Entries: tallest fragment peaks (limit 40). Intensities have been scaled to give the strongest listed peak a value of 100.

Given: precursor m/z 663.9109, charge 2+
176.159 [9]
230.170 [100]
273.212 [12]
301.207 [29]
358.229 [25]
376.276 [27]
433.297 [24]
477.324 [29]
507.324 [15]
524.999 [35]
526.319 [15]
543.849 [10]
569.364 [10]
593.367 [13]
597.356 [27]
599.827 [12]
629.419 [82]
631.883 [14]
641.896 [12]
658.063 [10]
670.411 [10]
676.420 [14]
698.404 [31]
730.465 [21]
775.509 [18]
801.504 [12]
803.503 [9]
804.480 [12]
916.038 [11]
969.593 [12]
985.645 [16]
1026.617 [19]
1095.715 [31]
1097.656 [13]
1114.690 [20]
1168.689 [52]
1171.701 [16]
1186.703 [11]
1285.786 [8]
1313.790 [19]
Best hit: (+229.16)-AGPAATPVGK(+229.16), very strong, 99%
Precursor mass error: -0.0 ppm
Precursor neutral mass: 1325.807 Da
Fragment ions:
376.276  y1
433.297  y2
629.419  y4
730.465  y5
801.504  y6
969.593  y8
1026.617  y9
301.207  b1
358.229  b2
526.319  b4
597.356  b5
698.404  b6
273.212  a1
569.364  a5
670.411  a6
230.170  tag ion

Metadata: Sample: Canis lupus familiaris. Experimental condition: strain: MDCK-II. Proteolysis: trypsin. Spectra were acquired on Orbitrap Fusion Lumos.